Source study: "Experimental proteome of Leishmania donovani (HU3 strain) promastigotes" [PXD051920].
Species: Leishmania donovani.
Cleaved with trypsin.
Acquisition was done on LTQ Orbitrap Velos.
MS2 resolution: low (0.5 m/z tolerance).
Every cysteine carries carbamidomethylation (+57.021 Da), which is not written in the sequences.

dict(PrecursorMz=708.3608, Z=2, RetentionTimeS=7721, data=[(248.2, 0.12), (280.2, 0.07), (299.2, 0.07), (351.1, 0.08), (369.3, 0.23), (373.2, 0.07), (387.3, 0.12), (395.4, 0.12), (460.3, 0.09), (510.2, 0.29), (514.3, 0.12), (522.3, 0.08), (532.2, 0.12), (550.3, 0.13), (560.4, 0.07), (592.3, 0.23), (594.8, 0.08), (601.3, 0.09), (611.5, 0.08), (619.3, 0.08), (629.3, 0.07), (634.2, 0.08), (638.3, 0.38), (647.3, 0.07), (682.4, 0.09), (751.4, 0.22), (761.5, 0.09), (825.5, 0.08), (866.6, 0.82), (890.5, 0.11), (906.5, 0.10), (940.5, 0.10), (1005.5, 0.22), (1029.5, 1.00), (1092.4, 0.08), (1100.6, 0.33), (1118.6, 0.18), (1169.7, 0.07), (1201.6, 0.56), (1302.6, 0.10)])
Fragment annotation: y2 (248.2); y3 (395.4); y4 (510.2); y5 (638.3); y6 (751.4); y7 (866.6); y8 (1029.5); y9 (1100.6); y10 (1201.6); y10++ (601.3); y11 (1302.6); b4 (387.3); b5 (550.3); b8 (906.5); b3-NH3 (299.2); b4-H2O (369.3); b5-H2O (532.2); b6-H2O (647.3); a5 (522.3)
Candidate: ITTAYDLQDFTK (confidence 99%)
Error: +6.4 ppm; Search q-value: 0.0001